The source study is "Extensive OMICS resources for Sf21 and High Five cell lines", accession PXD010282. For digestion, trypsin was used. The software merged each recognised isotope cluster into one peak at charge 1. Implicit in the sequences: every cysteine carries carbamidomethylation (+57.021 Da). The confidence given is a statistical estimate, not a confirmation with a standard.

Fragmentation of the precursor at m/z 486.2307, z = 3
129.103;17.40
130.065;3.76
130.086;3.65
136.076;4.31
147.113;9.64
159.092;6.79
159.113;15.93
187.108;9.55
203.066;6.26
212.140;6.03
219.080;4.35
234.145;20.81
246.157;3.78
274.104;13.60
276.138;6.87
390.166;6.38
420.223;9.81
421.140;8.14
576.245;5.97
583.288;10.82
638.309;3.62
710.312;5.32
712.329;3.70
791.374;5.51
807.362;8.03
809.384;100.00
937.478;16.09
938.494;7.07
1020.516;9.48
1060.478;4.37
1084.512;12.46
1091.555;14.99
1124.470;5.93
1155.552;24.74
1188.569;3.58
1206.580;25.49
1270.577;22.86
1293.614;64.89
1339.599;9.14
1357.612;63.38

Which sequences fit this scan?
VSDAM[Oxidation]KPEYWSK (confidence 0.99)

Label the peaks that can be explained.
y1 147.11; y2 234.15; y3 420.22; y4 583.29; y5 712.33; y6 809.38; y7 937.48; y8 1084.51; y9 1155.55; y10 1270.58; y11 1357.61; b2 187.11; y1-H2O 129.10; y1-NH3 130.09; y6-H2O 791.37; y8-CH4SO 1020.52; y9-CH4SO 1091.56; y10-CH4SO 1206.58; y11-CH4SO 1293.61; y11-H2O 1339.60; a2 159.11; internal SD 203.07; internal AM[Oxidation] 219.08; internal SDA 274.10; internal M[Oxidation]K 276.14; internal PEY 390.17; internal SDAM[Oxidation] 421.14; internal PEYW 576.25; Imm-Y 136.08; Imm-W 159.09

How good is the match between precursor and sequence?
The mass error is -0.1 ppm, as the calculated m/z is 486.2307.

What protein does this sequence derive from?
Eukaryotic translation initiation factor 3 subunit C (LOC118274724, A0A2H1V5U3, Spodoptera frugiperda), residues 369 to 380 (shared; other genes: 1).

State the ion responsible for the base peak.
m/z 809.384 corresponds to y6, i.e. the last 6 residues (PEYWSK), charge 1+.

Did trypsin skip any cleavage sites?
No missed cleavages.